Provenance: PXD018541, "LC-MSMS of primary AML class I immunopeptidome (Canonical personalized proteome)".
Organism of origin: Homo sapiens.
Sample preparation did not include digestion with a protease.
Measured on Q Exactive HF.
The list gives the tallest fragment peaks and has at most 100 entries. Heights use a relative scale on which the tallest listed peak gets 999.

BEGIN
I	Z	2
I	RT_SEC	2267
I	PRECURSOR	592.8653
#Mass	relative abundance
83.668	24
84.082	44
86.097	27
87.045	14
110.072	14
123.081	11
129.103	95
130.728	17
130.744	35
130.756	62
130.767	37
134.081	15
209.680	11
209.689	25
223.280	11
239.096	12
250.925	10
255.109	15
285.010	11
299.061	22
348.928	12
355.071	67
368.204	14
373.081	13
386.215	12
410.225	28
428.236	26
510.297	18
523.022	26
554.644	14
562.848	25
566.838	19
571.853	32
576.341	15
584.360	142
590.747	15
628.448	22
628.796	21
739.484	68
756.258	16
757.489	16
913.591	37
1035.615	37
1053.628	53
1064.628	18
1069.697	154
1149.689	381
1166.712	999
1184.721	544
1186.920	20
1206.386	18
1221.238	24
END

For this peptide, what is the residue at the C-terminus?
Leucine or isoleucine, symbol L/I.

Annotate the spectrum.
y(5) at 628.45 | y(6) +E at 757.49 | y(7) +R at 913.59 | y(8) +R at 1069.70 | b(3) +DRR at 428.24 | b(8) at 1053.63 | y(6)-H2O at 739.48 | b(2)-NH3 at 255.11 | b(3)-H2O at 410.23 | b(8)-H2O at 1035.62 | precursor at 1184.72 | Imm-K-NH3 at 84.08 | Imm-L/I at 86.10

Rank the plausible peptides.
DRRERVLKL
Certainty: very strong
Not ruled out: none

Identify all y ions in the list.
y5, y6, y7 and y8.

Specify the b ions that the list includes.
b3 and b8.

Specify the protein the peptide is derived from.
ELL-associated factor 2 (EAF2, Q96CJ1), residues 11 to 19.

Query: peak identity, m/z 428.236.
That's b(3) at m/z 428.236, in other words the first 3 residues (DRR), charge 1+.